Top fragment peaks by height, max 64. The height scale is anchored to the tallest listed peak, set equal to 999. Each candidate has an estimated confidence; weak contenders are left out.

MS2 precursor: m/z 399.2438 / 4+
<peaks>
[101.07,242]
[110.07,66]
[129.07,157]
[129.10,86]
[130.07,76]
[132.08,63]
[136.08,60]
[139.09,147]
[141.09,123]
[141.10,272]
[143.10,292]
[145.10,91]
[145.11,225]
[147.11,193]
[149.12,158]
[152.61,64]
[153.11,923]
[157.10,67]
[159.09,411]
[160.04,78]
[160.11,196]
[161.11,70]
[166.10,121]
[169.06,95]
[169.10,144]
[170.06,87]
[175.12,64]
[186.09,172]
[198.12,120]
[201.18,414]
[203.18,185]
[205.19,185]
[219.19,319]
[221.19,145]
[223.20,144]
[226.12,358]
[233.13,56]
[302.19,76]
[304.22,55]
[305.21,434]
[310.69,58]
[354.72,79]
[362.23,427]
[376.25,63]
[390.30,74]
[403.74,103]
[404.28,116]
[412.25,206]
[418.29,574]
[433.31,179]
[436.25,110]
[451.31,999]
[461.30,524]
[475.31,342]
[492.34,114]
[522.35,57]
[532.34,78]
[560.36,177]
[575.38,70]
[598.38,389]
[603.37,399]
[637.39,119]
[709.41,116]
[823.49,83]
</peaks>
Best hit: (itraq8)-IGQPAPQFK(itraq8)
ID confidence: 0.99
Chemical formula: C60[13C]14H120N18[15N]2O18
Calculated mass: 1592.9500 Da
Precursor mass error: -2.4 ppm
Organism: Ctenopharyngodon idella
Residues the ladder does not order: P4-A5, P6-Q7
Annotation:
451.31  y1
598.38  y2
823.49  y4
412.25  y4++
418.29  b1
475.31  b2
603.37  b3
709.41  y3-NH3
403.74  y4-NH3++
390.30  a1
575.38  a3
101.07  immonium Q
305.21  tag ion

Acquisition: Proteins were digested with trypsin. Run on Q Exactive.